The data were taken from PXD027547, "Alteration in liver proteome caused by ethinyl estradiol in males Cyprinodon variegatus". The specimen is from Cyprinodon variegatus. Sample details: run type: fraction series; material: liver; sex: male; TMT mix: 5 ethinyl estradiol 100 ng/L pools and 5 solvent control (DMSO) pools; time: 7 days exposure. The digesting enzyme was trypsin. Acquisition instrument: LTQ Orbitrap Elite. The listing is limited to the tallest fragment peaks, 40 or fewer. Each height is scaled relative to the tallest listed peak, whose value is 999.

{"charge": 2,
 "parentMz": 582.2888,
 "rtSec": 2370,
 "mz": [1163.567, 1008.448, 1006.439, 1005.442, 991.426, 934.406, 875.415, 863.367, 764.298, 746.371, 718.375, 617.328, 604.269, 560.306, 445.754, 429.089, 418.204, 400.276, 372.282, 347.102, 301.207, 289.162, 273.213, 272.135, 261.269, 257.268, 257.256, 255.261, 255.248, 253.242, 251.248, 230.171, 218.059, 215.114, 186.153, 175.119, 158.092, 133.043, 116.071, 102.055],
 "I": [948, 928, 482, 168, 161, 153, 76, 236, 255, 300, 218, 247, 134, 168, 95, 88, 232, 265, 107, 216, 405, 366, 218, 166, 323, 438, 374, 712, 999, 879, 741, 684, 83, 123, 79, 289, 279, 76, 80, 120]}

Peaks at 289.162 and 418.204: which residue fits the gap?
That is a gap of 129.042, so it matches glutamate (E) (residue mass 129.043).

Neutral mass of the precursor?
The m/z less the proton mass (1.00728), all multiplied by 2, is 1162.563 Da.

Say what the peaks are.
175.119 -> y(1) | 289.162 -> y(3) | 418.204 -> y(4) | 604.269 -> y(6) | 764.298 -> y(7) | 863.367 -> y(8) | 301.207 -> b(1) | 400.276 -> b(2) | 560.306 -> b(3) | 617.328 -> b(4) | 746.371 -> b(5) | 875.415 -> b(6) | 158.092 -> y(1)-NH3 | 215.114 -> y(2)-NH3 | 272.135 -> y(3)-NH3 | 273.213 -> a(1) | 372.282 -> a(2) | 718.375 -> a(5) | 1163.567 -> parent | 347.102 -> internal C[Carbamidomethyl]GE | 102.055 -> imm(E) | 133.043 -> imm(C(cam)) | 230.171 -> tag ion

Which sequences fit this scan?
[TMT6plex]-AVC[Carbamidomethyl]GEEGGR
Chance of being right: 99%

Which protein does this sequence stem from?
EPS8 signaling adaptor L2 (EPS8L2, A0A3Q2DR17), residues 633 to 641.

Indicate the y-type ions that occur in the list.
y1, y3, y4, y6, y7 and y8.

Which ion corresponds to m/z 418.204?
m/z: 418.204 | Ion: y(4) | Description: the last 4 residues (EGGR), charge 1+